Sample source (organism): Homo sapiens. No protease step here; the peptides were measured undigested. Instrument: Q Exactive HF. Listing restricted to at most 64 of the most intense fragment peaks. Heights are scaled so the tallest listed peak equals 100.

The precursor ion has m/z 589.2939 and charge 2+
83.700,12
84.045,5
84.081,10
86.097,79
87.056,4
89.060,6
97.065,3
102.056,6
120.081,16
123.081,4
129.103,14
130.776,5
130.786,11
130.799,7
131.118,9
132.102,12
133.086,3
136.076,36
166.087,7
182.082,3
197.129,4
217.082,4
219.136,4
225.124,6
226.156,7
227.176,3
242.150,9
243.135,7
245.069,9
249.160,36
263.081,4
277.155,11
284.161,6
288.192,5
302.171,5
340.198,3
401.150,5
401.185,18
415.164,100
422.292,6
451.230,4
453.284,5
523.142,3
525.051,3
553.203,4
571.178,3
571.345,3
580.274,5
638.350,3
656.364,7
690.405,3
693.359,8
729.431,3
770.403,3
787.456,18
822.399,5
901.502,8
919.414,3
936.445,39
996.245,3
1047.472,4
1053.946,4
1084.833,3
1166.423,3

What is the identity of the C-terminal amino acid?
F (phenylalanine).

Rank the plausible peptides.
IQNELEREF
How sure: very high
Alternatives: none found

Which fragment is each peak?
86.097 = imm. L/I, 936.445 = y7, 120.081 = imm. F, 242.150 = b2, 693.359 = y5, 166.087 = y1, 102.056 = imm. E, 225.124 = b2-NH3, 580.274 = y4, 84.045 = imm. E-H2O, 822.399 = y6, 1047.472 = y8-NH3, 87.056 = imm. N, 451.230 = y3, 919.414 = y7-NH3

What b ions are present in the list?
b2.

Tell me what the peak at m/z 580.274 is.
The peak at m/z 580.274 belongs to y4, i.e. the last 4 residues (EREF), charge 1+.